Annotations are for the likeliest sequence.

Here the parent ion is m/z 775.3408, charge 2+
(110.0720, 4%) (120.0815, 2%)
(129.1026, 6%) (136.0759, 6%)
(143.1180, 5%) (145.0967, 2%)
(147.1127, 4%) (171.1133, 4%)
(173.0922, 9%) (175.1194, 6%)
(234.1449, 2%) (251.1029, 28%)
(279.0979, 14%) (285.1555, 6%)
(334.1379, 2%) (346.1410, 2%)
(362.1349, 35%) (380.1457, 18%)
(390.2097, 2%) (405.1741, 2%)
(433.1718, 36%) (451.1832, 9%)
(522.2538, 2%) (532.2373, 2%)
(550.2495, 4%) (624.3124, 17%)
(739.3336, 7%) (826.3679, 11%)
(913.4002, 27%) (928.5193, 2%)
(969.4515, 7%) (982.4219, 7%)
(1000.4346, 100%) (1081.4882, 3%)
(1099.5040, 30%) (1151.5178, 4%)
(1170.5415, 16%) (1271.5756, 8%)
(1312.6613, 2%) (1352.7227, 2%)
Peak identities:
imm F	120.0815
imm Y	136.0759
int. AV-CO	143.1180
int. TA-CO	145.0967
int. AV	171.1133
int. TA	173.0922
y1	175.1194
a2	251.1029
b2	279.0979
b3-H2O	362.1349
b3	380.1457
y3	390.2097
y7-NH3++	405.1741
b4-H2O	433.1718
b4	451.1832
a5	522.2538
b5-H2O	532.2373
b5	550.2495
y5	624.3124
y6	739.3336
y7	826.3679
y8	913.4002
y9-H2O	982.4219
y9	1000.4346
y10-H2O	1081.4882
y10	1099.5040
y11	1170.5415
Proposed peptide: DYTAVSSSDSFNTR, 0.99
Modified residues: none
Elemental formula: C64H96N18O27
Calculated monoisotopic mass: 1548.6692 Da
Share of listed intensity explained: 89%
Bond coverage: 10 of 13
From protein: FAD-binding FR-type domain-containing protein (SMACR_03719, A0A8S9A0X8)
Residues: 59-72
Species: Sordaria macrospora
Measured neutral mass: 1548.667 Da

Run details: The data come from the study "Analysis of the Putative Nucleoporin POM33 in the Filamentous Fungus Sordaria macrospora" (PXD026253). Sample source (organism): Sordaria macrospora. Sample details: material: mycelium; medium: biomalt maize medium (BMM), liquid; time: 3 days growth; extract: anti-TagRFP-T pulldown, in-gel tryptic digest. Enzyme: trypsin. The instrument was Q Exactive HF. Fragment peaks have been charge-reduced to 1+ wherever their charge could be determined.